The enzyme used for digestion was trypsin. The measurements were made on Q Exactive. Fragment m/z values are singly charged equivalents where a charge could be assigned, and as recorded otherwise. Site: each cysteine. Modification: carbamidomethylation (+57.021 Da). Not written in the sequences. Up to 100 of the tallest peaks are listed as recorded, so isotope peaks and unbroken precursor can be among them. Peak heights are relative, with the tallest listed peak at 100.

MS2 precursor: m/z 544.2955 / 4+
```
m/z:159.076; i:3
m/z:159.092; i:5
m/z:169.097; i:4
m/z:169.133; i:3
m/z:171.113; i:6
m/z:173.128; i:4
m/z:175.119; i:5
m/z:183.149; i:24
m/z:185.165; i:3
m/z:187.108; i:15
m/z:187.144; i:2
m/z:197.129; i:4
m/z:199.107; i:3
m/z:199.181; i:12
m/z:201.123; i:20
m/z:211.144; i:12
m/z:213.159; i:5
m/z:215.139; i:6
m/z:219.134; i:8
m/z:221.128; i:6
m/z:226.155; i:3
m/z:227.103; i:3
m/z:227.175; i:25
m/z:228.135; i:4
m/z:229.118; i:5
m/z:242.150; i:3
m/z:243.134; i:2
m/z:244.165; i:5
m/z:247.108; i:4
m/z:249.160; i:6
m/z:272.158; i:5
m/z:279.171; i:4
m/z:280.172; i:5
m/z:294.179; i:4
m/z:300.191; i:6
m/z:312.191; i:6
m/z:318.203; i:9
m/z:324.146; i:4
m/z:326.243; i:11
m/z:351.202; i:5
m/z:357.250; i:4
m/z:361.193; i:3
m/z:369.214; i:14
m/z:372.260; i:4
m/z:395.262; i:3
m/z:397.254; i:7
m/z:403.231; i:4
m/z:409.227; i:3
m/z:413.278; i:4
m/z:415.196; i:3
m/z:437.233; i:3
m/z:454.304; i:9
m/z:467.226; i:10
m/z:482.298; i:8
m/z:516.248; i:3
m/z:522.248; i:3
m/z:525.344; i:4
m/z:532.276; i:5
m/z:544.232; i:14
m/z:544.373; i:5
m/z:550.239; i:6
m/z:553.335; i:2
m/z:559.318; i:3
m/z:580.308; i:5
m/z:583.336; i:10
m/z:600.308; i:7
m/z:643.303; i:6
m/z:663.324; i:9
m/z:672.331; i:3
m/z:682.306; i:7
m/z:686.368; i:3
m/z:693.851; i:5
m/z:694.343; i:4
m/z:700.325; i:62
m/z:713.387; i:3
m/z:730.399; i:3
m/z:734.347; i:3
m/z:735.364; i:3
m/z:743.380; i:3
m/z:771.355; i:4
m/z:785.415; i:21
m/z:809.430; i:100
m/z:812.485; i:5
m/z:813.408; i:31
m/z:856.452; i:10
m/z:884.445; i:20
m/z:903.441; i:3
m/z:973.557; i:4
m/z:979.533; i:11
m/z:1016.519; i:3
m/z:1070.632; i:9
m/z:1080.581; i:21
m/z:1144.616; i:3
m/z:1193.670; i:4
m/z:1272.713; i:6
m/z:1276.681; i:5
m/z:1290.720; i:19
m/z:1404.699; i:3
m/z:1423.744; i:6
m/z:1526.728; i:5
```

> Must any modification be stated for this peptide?
None to report.

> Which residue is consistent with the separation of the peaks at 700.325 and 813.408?
The observed gap, 113.083, agrees with the residue mass of leucine or isoleucine (L/I), 113.084.

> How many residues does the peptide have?
19 residues long.

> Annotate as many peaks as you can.
y3 +HLK 397.25 | y4 +W 583.34 | y6 +PE 809.43 | y8 +GI 979.53 | y9 +T 1080.58 | y10 +L 1193.67 | y11 +P 1290.72 | b3 +ERE 415.20 | b5 +EV 643.30 | b6 +G 700.33 | b7 +I 813.41 | b8 +A 884.45 | y9-17^2 532.28 | y11-18 1272.71 | a6 672.33 | a7 785.42 | a8 856.45 | int(GIA) 242.15 | int(LTG) 272.16 | int(PLT-18) 294.18 | int(PLT) 312.19 | int(PLTG) 369.21 | int(IAPL) 395.26 | int(PLTGI) 482.30 | int(PEWH) 550.24 | int(PEWHL) 663.32 | immonium W 159.09

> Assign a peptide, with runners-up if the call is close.
* EREEVGIAPLTGIPEWHLK	0.99

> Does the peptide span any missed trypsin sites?
The sequence shows 1: after R2.